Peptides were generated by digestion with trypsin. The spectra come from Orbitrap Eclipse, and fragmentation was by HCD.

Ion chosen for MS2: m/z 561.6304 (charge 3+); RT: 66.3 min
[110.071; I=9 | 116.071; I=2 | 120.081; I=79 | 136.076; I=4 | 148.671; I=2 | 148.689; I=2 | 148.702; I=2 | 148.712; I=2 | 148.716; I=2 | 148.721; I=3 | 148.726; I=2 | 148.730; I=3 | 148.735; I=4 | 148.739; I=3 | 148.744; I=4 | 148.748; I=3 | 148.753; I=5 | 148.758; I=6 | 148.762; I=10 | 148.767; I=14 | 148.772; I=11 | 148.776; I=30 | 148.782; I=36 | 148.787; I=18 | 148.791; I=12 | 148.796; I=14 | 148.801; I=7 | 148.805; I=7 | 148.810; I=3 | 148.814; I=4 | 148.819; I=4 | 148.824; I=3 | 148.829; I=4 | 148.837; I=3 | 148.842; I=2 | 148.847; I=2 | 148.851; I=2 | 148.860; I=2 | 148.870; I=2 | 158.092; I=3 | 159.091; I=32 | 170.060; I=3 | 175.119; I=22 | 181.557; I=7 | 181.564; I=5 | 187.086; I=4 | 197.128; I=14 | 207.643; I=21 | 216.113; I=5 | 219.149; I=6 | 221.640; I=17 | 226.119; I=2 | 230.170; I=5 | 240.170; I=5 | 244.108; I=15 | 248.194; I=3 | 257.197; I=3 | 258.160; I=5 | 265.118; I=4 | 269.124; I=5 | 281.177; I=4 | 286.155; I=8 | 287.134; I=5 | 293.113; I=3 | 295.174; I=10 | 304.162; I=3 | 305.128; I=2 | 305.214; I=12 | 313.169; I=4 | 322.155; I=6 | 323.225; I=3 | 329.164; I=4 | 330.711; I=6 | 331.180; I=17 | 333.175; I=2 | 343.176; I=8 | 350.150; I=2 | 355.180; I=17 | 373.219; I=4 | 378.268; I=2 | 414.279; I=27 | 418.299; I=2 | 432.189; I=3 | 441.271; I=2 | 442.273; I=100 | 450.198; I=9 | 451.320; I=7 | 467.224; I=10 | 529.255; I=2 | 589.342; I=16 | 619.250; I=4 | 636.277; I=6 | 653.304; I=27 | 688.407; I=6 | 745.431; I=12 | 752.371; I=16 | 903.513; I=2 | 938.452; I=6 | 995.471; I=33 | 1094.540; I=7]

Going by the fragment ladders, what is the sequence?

The precursor ion (m/z 561.6304, charge 3+) has a neutral mass of 1681.869 Da.

y series, reading in from the C-terminus, initial value water plus a proton (19.018):
y1 175.119: +156.101 = R
y2 304.162: +129.043 = E
y3 467.224: +163.062 = Y
y4 653.304: +186.080 = W
y5 752.371: +99.067 = V
y6 938.452: +186.081 = W
y7 995.471: +57.019 = G
y8 1094.540: +99.069 = V
Between the last y ion and the whole peptide (MH+): 588.34 = a gap (could be F + H, after taking off the terminal +304.21, in either order)

Reading from the N-terminal end, the b series starts at a proton (1.007):
b1 442.273: +441.266 = H with the terminal +304.21
b2 589.342: +147.069 = F
b3 688.407: +99.065 = V
b4 745.431: +57.024 = G

The matched peptide reads (+304.21)-HFVGWVWYER and has a calculated mass of 1681.869 Da.

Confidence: 99%
Assigned peaks: 442.273 (b1+), 120.081 (imm(F)), 995.471 (y7+), 159.091 (imm(W)), 414.279 (a1+), 653.304 (y4+), 175.119 (y1+), 221.640 (b1++), 589.342 (b2+), 752.371 (y5+), 244.108 (int. GW), 305.214 (cleaved tag), 745.431 (b4+), 467.224 (y3+), 295.174 (b2++), 450.198 (y3-NH3+), 110.071 (imm(H)), 343.176 (int. VGW), 286.155 (y2-H2O+), 1094.540 (y8+), 688.407 (b3+), 938.452 (y6+), 636.277 (y4-NH3+), 322.155 (int. WY-CO), 287.134 (y2-NH3+), 216.113 (int. GW-CO), 265.118 (int. YE-CO), 136.076 (imm(Y)), 373.219 (b4++), 293.113 (int. YE), 158.092 (y1-NH3+), 304.162 (y2+), 529.255 (int. GWVW), 350.150 (int. WY)